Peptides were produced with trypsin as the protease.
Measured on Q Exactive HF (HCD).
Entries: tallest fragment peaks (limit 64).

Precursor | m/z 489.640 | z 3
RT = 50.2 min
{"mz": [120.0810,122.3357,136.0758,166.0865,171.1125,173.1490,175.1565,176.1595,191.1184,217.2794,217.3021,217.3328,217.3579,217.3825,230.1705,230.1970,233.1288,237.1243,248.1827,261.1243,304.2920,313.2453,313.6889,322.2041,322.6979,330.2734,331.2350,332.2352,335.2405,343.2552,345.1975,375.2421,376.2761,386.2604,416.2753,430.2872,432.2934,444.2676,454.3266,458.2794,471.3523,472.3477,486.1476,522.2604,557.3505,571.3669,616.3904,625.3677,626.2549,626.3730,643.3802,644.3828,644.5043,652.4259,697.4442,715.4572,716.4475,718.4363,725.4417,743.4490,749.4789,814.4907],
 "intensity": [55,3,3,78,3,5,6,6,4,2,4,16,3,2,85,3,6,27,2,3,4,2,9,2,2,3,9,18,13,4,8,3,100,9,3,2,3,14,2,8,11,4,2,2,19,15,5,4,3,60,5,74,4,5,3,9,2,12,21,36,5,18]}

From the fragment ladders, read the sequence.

A neutral mass of 1465.898 Da follows from the precursor at m/z 489.640 with charge 3+.

y series, C-terminal end first, starting from the mass of water plus a proton (19.018):
y1 376.2761: +357.2583 = K(+229.16)
y3 652.4259: +276.1498 = possibly L/I + Y
y4 749.4789: +97.0530 = P
From the final y ion to the full peptide (MH+): 717.43 = a gap, not read here

b ladder (N-terminus first), start = proton (1.007):
b1 345.1975: +344.1902 = D with the terminal +229.16
b2 458.2794: +113.0819 = L/I
b3 571.3669: +113.0875 = L/I
b4 718.4363: +147.0694 = F

So far the sequence reads (tmt)-DLLFP[gap 276.1498]K(tmt), with masses in place of the unread parts. Each L may be isoleucine.

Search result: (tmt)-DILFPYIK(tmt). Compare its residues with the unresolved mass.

YI accounts for the 276.1498 gap (calc. 276.147).
Peptide mass: 1465.895 Da (calculated).

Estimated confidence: 99%
Fragment annotation:
- 120.0810: immonium F
- 136.0758: immonium Y
- 230.1705: intact tag
- 345.1975: b1
- 375.2421: y4++
- 376.2761: y1
- 430.2872: a2
- 458.2794: b2
- 471.3523: y2-H2O
- 571.3669: b3
- 652.4259: y3
- 718.4363: b4
- 749.4789: y4